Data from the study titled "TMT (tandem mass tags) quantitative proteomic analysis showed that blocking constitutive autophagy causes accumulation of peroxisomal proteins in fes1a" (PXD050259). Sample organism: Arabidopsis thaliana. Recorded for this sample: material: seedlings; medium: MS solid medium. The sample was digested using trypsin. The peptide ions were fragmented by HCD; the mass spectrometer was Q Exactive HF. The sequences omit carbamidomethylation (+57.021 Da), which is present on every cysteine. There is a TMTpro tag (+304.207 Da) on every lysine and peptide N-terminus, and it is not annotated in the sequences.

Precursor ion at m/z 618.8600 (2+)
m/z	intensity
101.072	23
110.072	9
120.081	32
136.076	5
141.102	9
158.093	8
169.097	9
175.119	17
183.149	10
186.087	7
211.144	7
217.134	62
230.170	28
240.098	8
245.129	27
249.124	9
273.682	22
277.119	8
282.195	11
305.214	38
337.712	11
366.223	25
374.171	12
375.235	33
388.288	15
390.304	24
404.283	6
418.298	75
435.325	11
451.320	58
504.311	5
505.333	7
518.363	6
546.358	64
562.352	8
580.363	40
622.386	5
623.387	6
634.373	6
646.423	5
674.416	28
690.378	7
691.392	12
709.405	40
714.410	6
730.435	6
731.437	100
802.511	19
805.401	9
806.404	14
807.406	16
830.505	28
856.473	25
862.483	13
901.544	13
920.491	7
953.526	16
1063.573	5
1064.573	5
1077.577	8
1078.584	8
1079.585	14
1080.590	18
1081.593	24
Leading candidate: LESLDLSR - 95%
Modified residues: only the fixed ones
Molecular formula: C47[13C]7H94N12[15N]2O18
Cleavages seen: 5 of 7
Order not fixed by the main ion series: L4-D5, L6-S7
Assigned peaks: y1-NH3 at 158.09, y1 at 175.12, whole tag at 305.21, y3 at 375.24, a1 at 390.30, b1 at 418.30, b3 at 634.37, y6 at 690.38, b5 at 862.48
Another precursor seems to contribute: LQQGVAPFEEK, 3+, precursor 618.69. Ions: y1 at 451.32, b2 at 546.36, y2 at 580.36, b3 at 674.42, y3 at 709.41, b4 at 731.44, b5 at 830.51, y4 at 856.47, b6 at 901.54, y5 at 953.53